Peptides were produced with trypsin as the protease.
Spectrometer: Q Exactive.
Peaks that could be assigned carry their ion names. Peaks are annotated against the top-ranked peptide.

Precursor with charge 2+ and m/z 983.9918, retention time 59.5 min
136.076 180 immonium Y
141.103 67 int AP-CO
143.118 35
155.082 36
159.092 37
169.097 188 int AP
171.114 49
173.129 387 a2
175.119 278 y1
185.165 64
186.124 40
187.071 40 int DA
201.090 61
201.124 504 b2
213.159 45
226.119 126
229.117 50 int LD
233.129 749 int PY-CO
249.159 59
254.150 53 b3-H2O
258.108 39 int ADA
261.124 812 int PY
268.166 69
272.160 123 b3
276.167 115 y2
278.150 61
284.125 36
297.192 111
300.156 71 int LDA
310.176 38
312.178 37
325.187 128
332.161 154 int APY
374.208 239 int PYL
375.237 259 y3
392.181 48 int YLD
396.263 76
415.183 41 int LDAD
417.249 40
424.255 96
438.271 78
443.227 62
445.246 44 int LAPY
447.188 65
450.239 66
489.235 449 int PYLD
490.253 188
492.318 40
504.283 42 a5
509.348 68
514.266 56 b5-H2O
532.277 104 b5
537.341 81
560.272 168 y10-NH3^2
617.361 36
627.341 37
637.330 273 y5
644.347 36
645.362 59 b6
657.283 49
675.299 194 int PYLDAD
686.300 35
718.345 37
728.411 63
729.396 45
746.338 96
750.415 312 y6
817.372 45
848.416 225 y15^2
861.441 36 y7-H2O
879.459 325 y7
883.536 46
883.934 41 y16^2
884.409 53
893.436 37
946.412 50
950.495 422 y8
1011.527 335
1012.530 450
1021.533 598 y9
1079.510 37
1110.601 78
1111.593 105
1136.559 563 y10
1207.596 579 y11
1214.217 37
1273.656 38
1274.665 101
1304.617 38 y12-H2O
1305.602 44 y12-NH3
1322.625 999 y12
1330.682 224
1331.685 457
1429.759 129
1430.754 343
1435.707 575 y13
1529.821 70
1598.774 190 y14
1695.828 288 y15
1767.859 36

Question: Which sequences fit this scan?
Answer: SLAPYLDADAAEIFDVTR 99%

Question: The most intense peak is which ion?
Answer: The ion y12 gives the peak at m/z 1322.625; it corresponds to the last 12 residues (DADAAEIFDVTR), charge 1+.

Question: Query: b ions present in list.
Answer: b2, b3, b5 and b6.

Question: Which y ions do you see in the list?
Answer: y1, y2, y3, y5, y6, y7, y8, y9, y10, y11, y12, y13, y14, y15 and y16.

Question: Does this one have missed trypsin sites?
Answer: Count: 0.